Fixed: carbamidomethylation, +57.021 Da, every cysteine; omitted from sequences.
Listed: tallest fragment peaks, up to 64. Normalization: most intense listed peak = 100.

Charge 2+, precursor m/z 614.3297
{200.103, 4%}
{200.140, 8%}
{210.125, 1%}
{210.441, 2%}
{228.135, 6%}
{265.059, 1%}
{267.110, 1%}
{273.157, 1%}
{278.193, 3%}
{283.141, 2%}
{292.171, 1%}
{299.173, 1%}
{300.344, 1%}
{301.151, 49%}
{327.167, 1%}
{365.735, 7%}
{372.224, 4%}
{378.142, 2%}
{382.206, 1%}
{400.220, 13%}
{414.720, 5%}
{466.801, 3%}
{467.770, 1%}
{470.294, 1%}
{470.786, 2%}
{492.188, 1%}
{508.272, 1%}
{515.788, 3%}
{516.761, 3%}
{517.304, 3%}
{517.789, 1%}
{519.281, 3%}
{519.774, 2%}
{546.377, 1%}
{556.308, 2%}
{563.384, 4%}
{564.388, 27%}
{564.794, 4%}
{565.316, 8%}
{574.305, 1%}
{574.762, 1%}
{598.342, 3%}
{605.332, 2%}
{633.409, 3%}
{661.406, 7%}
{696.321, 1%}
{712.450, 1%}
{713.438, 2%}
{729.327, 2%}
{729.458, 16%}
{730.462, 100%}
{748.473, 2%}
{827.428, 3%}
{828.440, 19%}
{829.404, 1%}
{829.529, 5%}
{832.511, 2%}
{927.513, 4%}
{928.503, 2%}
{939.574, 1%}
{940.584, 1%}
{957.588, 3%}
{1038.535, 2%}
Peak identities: 564.388 y5, 828.440 y7, 414.720 y7(2+), 927.513 y8, 301.151 b3, 400.220 b4, 633.409 y6-H3PO4, 730.462 y7-H3PO4, 365.735 y7-H3PO4(2+), 829.529 y8-H3PO4, 957.588 y9-H3PO4, 1038.535 y9-NH3, 519.281 y9-H2O(2+), 519.774 y9-NH3(2+), 283.141 b3-H2O, 382.206 b4-H2O, 273.157 a3, 372.224 a4, 200.103 AQ internal, 200.140 QV-CO internal, 228.135 QV internal, 265.059 PS[Phospho] internal, 299.173 AQV internal, 492.188 QVPS[Phospho] internal
Putative peptide: TAQVPS[Phospho]PPR[Label:13C(6)]GK[Label:2H(4)], probability 99%
PTMs: phosphorylation on S6, a heavy SILAC label on R9 and a SILAC label on K11 | Elemental formula: C43[13C]6H81[2H]4N16O18P | Theoretical neutral mass: 1226.6418 Da | Precursor mass error: +2.5 ppm | Intensity explained: 73% | Bonds covered: 3 of 10 | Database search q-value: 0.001 | Protein's organism: Homo sapiens | Observed mass: 1226.645 Da | Residues whose order the peaks leave open: T1-Q3, P5-S6, P7-K11

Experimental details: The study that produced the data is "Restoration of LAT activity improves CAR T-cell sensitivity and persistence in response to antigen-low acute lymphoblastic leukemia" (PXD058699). Sample from Homo sapiens. Sample conditions: strain: Jurkat (CD22BBz CAR clone) co-incubated with NALM6; material: cells; time: 15 min co-incubation; extract: phosphopeptides (TiO2 and Fe-NTA enrichment); fraction: high pH fraction 11. The proteins had been digested by trypsin. Precursors were fragmented using HCD; instrument: Q Exactive HF-X.